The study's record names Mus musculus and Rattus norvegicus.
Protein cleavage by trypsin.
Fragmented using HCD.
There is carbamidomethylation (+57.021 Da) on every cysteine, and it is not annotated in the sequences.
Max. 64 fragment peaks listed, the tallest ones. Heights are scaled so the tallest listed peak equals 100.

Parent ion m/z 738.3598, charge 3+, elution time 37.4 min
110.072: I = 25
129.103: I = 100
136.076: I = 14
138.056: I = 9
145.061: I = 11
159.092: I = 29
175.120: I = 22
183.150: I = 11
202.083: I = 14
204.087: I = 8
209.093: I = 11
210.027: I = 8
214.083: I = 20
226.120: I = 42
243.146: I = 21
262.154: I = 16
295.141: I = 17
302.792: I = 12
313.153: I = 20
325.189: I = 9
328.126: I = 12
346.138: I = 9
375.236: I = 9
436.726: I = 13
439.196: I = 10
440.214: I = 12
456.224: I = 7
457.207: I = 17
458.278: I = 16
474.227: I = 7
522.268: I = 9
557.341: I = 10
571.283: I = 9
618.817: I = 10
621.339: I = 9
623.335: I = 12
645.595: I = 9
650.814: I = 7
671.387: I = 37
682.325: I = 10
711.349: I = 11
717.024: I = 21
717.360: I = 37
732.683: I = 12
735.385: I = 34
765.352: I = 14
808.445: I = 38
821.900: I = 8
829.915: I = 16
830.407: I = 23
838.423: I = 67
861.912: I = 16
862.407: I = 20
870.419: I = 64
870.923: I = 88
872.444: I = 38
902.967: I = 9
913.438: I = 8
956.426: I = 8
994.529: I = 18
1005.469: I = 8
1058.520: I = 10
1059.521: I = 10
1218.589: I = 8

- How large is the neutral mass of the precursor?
  The expression (m/z − 1.00728) × 3 evaluates to 2212.058 Da.

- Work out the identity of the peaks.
  175.120 y1 +R
262.154 y2 +S
375.236 y3 +I
522.268 y4 +M(ox)
621.339 y5 +V
735.385 y6 +N
872.444 y7 +H
436.726 y7²⁺
1058.520 y8 +W
650.814 y10²⁺ +NQ
765.352 y12²⁺ +ND
821.900 y13²⁺ +L
870.419 y14²⁺ +P
145.061 b2 +GS
346.138 b4 +SN
474.227 b5 +K
571.283 b6 +P
913.438 b9 +LND
557.341 y5-CH4SO
671.387 y6-CH4SO
717.360 y6-H2O
808.445 y7-CH4SO
994.529 y8-CH4SO
618.817 y10-CH4SO²⁺
838.423 y14-CH4SO²⁺
861.912 y14-NH3²⁺
214.083 b3-H2O
328.126 b4-H2O
456.224 b5-H2O
457.207 b5-NH3
717.024 prec-CH4SO³⁺
732.683 prec-NH3³⁺
325.189 int(PLN)
440.214 int(PLND)
110.072 H immonium
159.092 W immonium
862.407 y14-NH3²⁺ M+1
870.923 y14²⁺ M+1
1059.521 y8 M+1

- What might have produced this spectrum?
  * GSSNKPLNDNQWHNVM(ox)ISR	very strong, 99%

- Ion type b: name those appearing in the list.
  b2, b4, b5, b6 and b9.